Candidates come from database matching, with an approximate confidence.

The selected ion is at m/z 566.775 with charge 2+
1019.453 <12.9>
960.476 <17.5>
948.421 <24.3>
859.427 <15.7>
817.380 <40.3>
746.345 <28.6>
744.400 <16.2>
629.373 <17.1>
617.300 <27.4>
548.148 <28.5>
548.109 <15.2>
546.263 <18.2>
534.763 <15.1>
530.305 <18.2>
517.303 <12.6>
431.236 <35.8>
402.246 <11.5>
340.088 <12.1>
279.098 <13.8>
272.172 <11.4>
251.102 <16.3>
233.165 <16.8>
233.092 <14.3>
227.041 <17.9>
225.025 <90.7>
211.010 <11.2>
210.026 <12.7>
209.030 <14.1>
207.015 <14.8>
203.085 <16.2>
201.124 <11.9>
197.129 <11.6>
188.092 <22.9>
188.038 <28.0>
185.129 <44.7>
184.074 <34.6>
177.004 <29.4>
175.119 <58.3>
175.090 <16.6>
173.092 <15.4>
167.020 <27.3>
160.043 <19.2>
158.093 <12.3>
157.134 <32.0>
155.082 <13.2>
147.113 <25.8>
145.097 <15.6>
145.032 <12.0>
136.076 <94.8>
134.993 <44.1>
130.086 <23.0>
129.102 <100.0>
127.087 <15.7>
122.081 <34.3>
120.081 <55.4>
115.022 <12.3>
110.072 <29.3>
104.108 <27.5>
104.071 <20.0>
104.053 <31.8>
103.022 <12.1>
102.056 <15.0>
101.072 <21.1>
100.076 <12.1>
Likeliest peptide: IAMAEADAANR
Conf.: very strong
Also possible: n/a
Modified residues: none
Intensity explained: 24%
Bond coverage: 8 of 10
Stretches of unproven order: A8-N10
Fragment matches: y1 = 175.119; b2 = 185.129; y8 = 817.380; y4 = 431.236; a2 = 157.134; imm. M = 104.053; y7 = 746.345; y6 = 617.300; y9 = 948.421; y5 = 546.263; imm. E = 102.056; y10 = 1019.453; y1-17 = 158.093

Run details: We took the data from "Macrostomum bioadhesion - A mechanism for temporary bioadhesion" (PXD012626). The sample was obtained from Macrostomum lignano. The sample: strain: DV1. Peptides were generated by digestion with trypsin. Spectra were recorded on Q Exactive using HCD fragmentation.